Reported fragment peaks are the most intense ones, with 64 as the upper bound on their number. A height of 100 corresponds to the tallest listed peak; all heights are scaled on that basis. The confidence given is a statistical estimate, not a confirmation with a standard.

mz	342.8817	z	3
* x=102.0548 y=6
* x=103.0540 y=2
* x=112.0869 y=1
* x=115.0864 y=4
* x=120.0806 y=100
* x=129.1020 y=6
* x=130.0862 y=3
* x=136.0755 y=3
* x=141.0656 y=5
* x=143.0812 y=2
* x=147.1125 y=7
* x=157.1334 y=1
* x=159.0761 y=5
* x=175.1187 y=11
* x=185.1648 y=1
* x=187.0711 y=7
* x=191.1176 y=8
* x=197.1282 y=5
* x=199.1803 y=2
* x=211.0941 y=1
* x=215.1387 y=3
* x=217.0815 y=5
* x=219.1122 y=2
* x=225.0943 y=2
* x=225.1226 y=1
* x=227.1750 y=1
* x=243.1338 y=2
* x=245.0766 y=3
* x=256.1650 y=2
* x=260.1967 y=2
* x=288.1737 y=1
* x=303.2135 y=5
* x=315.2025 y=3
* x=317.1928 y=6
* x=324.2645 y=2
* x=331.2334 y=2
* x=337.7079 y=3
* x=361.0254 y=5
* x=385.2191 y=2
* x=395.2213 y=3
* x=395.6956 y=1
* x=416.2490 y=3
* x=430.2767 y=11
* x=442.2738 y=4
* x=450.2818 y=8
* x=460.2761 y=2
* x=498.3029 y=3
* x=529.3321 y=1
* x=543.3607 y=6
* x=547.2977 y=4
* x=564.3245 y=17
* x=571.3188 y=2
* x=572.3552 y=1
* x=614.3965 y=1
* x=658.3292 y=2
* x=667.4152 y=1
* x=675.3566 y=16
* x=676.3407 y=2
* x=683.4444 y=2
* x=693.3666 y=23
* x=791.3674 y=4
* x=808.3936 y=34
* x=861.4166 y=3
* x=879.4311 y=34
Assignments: y(1) +K (147.1125); y(3) +PA (315.2025); y(4) +T (416.2490); y(5) +I (529.3321); b(5) (385.2191); b(6) +L (498.3029); y(1)-H2O (129.1020); y(1)-NH3 (130.0862); y(5)-H2O(2+) (256.1650); b(3)-H2O(2+) (120.0806)
Rank 1: KGAGALITPAK
Match confidence: confident, 98%
Molecular formula: C46H83N13O13
Share of listed intensity explained: 31%
Bonds covered: 5 of 10
Observed mass: 1025.623 Da

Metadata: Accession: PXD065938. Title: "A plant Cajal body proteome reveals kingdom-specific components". Biological source: Nicotiana benthamiana. Conditions of this sample: material: leaf nuclear fractions and isolated Cajal bodies; extract: fluorescence-activated sorted nuclei and particles, crosslink reversed; method: label-free, Orbitrap Exploris 480, top20 HCD; pooled peak list. For digestion, trypsin was used. Fragments with a clear isotope pattern were recalculated as singly charged ions.